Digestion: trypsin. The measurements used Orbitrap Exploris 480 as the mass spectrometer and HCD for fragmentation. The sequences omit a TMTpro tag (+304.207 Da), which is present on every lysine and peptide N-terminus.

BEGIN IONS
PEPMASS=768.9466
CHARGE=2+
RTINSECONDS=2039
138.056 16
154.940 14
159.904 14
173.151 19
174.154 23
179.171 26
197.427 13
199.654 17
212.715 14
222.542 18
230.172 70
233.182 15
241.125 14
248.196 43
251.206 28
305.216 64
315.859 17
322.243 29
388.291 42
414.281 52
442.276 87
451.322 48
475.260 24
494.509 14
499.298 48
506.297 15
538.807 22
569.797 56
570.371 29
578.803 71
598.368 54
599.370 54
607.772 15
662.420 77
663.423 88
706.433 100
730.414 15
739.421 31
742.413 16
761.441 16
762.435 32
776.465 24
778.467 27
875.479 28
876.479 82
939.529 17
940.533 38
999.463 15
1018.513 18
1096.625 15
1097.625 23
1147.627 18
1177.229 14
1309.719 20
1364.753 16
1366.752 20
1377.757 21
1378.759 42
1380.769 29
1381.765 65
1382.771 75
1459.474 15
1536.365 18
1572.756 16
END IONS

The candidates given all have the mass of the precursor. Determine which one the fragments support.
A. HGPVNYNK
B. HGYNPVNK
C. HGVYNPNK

C, i.e. HGVYNPNK. Matched fragment ions of the b and y series: 3 for A, 3 for B and 8 for C.

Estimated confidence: 99%
Ion assignments: {"451.32": "y_1", "662.42": "y_3", "776.47": "y_4", "939.53": "y_5", "442.28": "b_1", "499.30": "b_2", "598.37": "b_3", "875.48": "b_5", "414.28": "a_1", "570.37": "a_3", "305.22": "whole tag"}